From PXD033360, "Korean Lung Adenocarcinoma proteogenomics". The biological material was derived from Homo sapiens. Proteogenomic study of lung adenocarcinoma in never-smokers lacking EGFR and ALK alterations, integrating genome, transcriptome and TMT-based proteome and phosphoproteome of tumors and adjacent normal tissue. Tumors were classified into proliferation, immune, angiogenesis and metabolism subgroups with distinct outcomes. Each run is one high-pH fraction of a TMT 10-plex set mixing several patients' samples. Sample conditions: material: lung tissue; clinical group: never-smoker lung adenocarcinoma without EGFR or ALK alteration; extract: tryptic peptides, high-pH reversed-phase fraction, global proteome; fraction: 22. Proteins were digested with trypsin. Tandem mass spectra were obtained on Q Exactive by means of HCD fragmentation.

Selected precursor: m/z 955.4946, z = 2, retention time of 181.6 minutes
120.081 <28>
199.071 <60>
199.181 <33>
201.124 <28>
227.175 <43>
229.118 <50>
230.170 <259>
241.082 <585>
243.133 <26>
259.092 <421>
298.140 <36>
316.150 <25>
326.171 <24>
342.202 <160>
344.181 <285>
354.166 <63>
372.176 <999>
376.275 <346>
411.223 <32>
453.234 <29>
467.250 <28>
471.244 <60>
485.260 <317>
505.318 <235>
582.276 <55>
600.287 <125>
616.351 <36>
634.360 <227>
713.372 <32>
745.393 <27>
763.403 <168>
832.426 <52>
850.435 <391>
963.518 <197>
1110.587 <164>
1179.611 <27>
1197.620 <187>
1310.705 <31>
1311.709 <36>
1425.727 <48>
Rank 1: (+42.01)-SELLDLSFLSEEEK(+229.16), 0.99
PTMs: acetylation on the N-terminus and a TMT 6/10/11-plex tag on K14 | Bonds covered: 12 of 13 | Organism: Homo sapiens | Observed mass: 1908.975 Da
Assignments: 376.275 (y1); 505.318 (y2); 634.360 (y3); 763.403 (y4); 850.435 (y5); 963.518 (y6); 1110.587 (y7); 1197.620 (y8); 1310.705 (y9); 1425.727 (y10); 259.092 (b2); 372.176 (b3); 485.260 (b4); 600.287 (b5); 713.372 (b6); 616.351 (y3-H2O); 745.393 (y4-H2O); 832.426 (y5-H2O); 1179.611 (y8-H2O); 241.082 (b2-H2O); 354.166 (b3-H2O); 467.250 (b4-H2O); 582.276 (b5-H2O); 344.181 (a3); 199.181 (int LL-CO); 201.124 (int LS); 227.175 (int LL); 229.118 (int LD); 243.133 (int EL); 298.140 (int DLS-H2O); 316.150 (int DLS); 342.202 (int LLD); 471.244 (int ELLD); 120.081 (imm. F); 230.170 (tag ion); 1311.709 (y9 M+1)